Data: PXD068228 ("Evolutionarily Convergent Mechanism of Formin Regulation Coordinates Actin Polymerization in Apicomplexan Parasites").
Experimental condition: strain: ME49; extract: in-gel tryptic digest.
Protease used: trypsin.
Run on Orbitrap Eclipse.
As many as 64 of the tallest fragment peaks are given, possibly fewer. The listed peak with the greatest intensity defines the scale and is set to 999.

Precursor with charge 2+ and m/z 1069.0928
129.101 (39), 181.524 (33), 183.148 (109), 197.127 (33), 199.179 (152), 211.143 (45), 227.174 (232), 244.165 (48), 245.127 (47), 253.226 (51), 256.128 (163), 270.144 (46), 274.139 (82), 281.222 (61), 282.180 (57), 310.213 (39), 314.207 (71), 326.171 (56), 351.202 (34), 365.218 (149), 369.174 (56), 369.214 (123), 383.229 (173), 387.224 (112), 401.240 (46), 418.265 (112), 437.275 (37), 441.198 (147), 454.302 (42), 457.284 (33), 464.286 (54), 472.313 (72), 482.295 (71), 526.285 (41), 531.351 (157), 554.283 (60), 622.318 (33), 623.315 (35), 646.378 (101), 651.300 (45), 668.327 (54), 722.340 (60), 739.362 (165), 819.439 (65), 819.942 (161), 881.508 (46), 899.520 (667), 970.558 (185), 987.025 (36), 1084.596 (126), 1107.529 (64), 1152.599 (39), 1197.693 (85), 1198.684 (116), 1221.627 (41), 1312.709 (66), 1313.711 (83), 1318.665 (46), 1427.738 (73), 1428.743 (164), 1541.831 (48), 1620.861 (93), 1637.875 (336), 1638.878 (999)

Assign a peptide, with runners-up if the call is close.
LLSSVPIDDLNAPGVDIGTLK (prob. 0.99)

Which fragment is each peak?
y(1)-H2O at 129.10, int(PI-CO) at 183.15, int(VP) at 197.13, a(2) at 199.18, int(PI) at 211.14, b(2) at 227.17, int(SSV-H2O) at 256.13, int(SSV) at 274.14, int(VPI) at 310.21, b(3) at 314.21, int(PID) at 326.17, int(PGVD) at 369.17, b(4)-H2O at 383.23, int(LSSV) at 387.22, b(4) at 401.24, y(4) at 418.27, int(PIDD) at 441.20, b(5)-H2O at 482.30, y(5) at 531.35, int(PIDDL) at 554.28, y(6) at 646.38, int(PIDDLN) at 668.33, y(16)++ at 819.44, y(9)-H2O at 881.51, y(9) at 899.52, y(10) at 970.56, y(11) at 1084.60, y(12) at 1197.69, b(12)-NH3 at 1221.63, y(13) at 1312.71, y(13) 13C at 1313.71, y(14) at 1427.74, y(16)-NH3 at 1620.86, y(16) at 1637.88